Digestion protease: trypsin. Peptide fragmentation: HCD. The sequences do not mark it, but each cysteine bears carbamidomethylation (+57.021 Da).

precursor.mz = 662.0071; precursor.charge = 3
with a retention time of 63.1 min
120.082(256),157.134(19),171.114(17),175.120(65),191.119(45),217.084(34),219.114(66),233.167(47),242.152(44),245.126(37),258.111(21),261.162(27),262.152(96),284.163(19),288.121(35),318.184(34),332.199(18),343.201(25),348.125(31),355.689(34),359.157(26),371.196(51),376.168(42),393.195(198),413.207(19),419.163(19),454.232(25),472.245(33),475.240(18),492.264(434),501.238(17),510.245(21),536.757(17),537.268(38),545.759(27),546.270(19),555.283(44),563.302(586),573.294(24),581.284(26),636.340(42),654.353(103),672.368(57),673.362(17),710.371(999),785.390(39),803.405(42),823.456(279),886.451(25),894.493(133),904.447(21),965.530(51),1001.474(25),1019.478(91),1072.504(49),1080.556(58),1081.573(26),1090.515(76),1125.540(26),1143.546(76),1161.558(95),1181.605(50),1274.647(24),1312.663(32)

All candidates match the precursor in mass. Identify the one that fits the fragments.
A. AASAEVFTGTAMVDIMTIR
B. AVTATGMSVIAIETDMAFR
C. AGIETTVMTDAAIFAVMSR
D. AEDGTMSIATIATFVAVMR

C fits best.

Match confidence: almost certain
Explained peaks: 175.120 (y1+) | 262.152 (y2+) | 393.195 (y3+) | 492.264 (y4+) | 563.302 (y5+) | 710.371 (y6+) | 355.689 (y6++) | 823.456 (y7+) | 894.493 (y8+) | 965.530 (y9+) | 1080.556 (y10+) | 1181.605 (y11+) | 1312.663 (y12+) | 242.152 (b3+) | 371.196 (b4+) | 472.245 (b5+) | 573.294 (b6+) | 672.368 (b7+) | 803.405 (b8+) | 904.447 (b9+) | 1019.478 (b10+) | 1090.515 (b11+) | 1161.558 (b12+) | 1274.647 (b13+) | 245.126 (y2-NH3+) | 376.168 (y3-NH3+) | 475.240 (y4-NH3+) | 546.270 (y5-NH3+) | 454.232 (b5-H2O+) | 555.283 (b6-H2O+) | 654.353 (b7-H2O+) | 785.390 (b8-H2O+) | 886.451 (b9-H2O+) | 1001.474 (b10-H2O+) | 1072.504 (b11-H2O+) | 1143.546 (b12-H2O+) | 343.201 (a4+) | 171.114 (internal GI) | 191.119 (internal FA-CO) | 217.084 (internal TD) | 219.114 (internal FA) | 233.167 (internal IF-CO) | 258.111 (internal DAA) | 261.162 (internal IF) | 288.121 (internal TDA) | 318.184 (internal FAV) | 332.199 (internal AIF) | 348.125 (internal MTD) | 359.157 (internal TDAA) | 419.163 (internal MTDA) | 120.082 (F immonium)